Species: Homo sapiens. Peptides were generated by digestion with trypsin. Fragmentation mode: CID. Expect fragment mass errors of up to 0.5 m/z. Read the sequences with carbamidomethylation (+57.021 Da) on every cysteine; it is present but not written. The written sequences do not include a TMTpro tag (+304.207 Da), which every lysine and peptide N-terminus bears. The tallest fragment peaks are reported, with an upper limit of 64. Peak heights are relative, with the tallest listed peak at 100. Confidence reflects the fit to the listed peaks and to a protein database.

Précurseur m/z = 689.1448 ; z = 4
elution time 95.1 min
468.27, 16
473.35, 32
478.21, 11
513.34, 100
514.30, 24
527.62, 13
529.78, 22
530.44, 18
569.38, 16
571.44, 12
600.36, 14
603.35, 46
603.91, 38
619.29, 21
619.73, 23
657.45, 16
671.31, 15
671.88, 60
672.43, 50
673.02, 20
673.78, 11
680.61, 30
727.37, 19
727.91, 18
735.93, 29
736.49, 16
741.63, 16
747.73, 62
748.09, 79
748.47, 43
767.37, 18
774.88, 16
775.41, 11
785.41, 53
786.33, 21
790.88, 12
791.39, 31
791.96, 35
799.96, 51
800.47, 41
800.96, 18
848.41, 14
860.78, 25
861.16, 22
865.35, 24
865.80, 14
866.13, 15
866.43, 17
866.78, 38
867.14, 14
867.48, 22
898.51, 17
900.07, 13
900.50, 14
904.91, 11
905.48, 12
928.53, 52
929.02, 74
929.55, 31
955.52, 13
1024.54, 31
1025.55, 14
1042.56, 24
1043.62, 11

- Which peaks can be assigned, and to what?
  y4	513.34
y9 2+	735.93
y10 2+ +Q	799.96
y12 2+ +SI	900.07
y13 2+ +G	929.02
b1 +Y	468.27
b2 +T	569.38
b4 +DT	785.41
b5 +L	898.51
b6 +G	955.52
b7 +S	1042.56
b11 2+	774.88
b12 2+ +F	848.41
b13 2+ +L	904.91
b14 3+ +K	748.09
b4-H2O	767.37
y4 13C	514.30
b4 13C	786.33
b7 13C	1043.62

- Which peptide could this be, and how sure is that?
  {"YTDTLGSIQQHFLKPLQR": 0.99}

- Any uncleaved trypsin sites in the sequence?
  No.

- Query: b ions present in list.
  b1, b2, b4, b5, b6, b7, b11, b12, b13 and b14.

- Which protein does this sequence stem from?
  Proto-oncogene vav (VAV1, P15498), residues 209 to 226.

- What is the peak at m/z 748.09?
  The annotation at m/z 748.09 is b14 3+, which stands for the first 14 residues (YTDTLGSIQQHFLK), charge 3+.